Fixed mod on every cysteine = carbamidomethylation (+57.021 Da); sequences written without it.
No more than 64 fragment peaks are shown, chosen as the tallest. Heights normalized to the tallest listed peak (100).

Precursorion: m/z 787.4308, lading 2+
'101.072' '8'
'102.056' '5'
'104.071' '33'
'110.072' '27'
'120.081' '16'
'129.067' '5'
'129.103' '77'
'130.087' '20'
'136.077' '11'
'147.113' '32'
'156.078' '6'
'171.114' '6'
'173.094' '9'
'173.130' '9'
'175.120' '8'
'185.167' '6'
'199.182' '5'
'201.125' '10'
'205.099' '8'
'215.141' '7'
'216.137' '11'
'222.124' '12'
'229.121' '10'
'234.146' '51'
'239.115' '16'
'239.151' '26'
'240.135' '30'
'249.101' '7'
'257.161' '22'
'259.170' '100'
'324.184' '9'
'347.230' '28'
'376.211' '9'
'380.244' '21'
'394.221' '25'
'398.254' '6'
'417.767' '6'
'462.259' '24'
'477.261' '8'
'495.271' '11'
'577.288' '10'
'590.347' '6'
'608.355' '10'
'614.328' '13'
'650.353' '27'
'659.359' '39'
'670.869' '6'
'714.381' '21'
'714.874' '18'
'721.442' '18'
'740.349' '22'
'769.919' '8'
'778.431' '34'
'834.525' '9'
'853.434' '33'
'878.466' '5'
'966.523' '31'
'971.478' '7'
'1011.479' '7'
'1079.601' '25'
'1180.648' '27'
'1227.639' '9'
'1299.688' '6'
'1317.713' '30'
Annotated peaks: 147.113 -> y1 +K, 234.146 -> y2 +S, 347.230 -> y3 +L, 462.259 -> y4 +D, 577.288 -> y5 +D, 740.349 -> y6 +Y, 853.434 -> y7 +I, 966.523 -> y8 +I, 1079.601 -> y9 +L, 1180.648 -> y10 +T, 1317.713 -> y11 +H, 659.359 -> y11++, 257.161 -> b2 +KQ, 394.221 -> b3 +H, 495.271 -> b4 +T, 608.355 -> b5 +L, 721.442 -> b6 +I, 834.525 -> b7 +I, 417.767 -> b7++, 1227.639 -> b10 +YDD, 614.328 -> b10++, 670.869 -> b11++ +L, 714.381 -> b12++ +S, 129.103 -> y1-H2O, 130.087 -> y1-NH3, 216.137 -> y2-H2O, 1299.688 -> y11-H2O, 650.353 -> y11-H2O++, 714.874 -> y12-NH3++, 239.151 -> b2-H2O, 240.135 -> b2-NH3, 376.211 -> b3-H2O, 477.261 -> b4-H2O, 590.347 -> b5-H2O, 778.431 -> precursor-H2O++, 173.130 -> int LS-CO, 201.125 -> int LS, 215.141 -> int TL, 229.121 -> int DL, 239.115 -> int HT, 101.072 -> immonium Q, 110.072 -> immonium H, 136.077 -> immonium Y
Best hit: KQHTLIIYDDLSK
Estimated probability: 99%
Modified residues: none
Chemical formula: C71H116N18O22
Theoretical neutral mass: 1572.8512 Da
Mass error: -2.6 ppm

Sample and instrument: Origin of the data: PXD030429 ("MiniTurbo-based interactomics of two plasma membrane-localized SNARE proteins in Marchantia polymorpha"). Taxonomy: Marchantia polymorpha. Digestion of the proteins employed trypsin. Precursors were fragmented using HCD; instrument: Q Exactive.